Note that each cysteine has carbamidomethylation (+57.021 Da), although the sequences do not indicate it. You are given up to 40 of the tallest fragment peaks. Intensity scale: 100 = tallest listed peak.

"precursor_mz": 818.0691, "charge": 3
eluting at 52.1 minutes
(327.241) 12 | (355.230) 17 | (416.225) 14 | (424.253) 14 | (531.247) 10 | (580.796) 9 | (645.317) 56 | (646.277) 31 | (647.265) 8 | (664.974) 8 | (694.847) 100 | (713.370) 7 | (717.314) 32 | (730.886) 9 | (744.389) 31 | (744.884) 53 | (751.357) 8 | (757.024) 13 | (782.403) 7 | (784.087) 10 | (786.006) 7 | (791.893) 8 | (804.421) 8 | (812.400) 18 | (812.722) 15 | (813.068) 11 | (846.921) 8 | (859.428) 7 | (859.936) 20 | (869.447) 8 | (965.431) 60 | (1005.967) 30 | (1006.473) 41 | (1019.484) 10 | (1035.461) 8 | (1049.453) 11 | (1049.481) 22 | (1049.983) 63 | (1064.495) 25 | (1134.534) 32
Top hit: ALGISPFHEHAEVVFTAN(+0.98)DSGPR
Conf.: 0.98
Formula: C109H162N30O35
Error: +1.5 ppm
Share of listed intensity explained: 70%
Bonds covered: 11 of 22
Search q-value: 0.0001
Protein match: Transthyretin (TTR, P02766)
Position in protein: 101-123
Residues the ladder does not order: A1-L2, G3-I4, P6-A11, F15-T16, S20-R23
Peak identities: 355.230 (b4) | 416.225 (y4) | 424.253 (b5-H2O) | 531.247 (y5) | 580.796 (b11 2+) | 645.317 (b12 2+) | 646.277 (y6) | 694.847 (b13 2+) | 717.314 (y7) | 744.389 (b14 2+) | 744.884 (b14 2+ isotope) | 812.400 (p-NH3 3+) | 859.428 (b16-H2O 2+) | 965.431 (y9) | 1005.967 (y18 2+) | 1006.473 (y18 2+ isotope) | 1049.481 (y19 2+) | 1064.495 (y10) | 1134.534 (y21 2+)

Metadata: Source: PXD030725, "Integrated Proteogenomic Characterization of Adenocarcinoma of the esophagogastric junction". Source organism: Homo sapiens. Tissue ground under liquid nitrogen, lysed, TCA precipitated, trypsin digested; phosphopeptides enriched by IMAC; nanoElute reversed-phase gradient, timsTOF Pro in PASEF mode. The sample: material: esophagogastric junction tissue. The proteins had been digested by trypsin.